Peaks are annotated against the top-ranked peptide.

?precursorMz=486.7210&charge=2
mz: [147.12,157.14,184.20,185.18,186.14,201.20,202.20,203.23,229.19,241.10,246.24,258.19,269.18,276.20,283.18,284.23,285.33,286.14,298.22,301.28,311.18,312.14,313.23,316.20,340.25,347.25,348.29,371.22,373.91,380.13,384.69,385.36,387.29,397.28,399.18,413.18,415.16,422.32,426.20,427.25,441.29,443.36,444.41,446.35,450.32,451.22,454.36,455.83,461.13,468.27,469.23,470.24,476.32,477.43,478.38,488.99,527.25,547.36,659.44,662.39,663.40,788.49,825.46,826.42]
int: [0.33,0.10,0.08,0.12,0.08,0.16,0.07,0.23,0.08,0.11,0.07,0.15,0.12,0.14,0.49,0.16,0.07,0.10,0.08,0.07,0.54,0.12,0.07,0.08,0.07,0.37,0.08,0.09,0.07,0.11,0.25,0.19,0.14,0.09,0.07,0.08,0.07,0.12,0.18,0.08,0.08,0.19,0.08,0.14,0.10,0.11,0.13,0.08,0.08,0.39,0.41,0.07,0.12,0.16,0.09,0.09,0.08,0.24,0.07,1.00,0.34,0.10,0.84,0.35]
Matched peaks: y(1) 147.12, y(2) 276.20, y(3) 347.25, y(4) 446.35, y(5) 547.36, y(6) 662.39, y(7) 825.46, b(2) 311.18, b(3) 426.20, b(4) 527.25, y(2)-H2O 258.19, a(2) 283.18, y(6) isotope 663.40
Best match: FM[Dioxidation]DTVAEK
ID confidence: 0.90
Modified residues: dioxidation on M2
Formula: C41H65N9O16S
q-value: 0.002
Precursor neutral mass: 971.427 Da
Residues whose order the peaks leave open: none

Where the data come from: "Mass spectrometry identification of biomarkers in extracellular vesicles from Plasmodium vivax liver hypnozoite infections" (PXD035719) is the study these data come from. The sample: material: plasma extracellular vesicles. Protease: trypsin. Mass spectrometer: Orbitrap Fusion Lumos. Fragmentation method: HCD. Fragment m/z values are accurate only to about 0.5.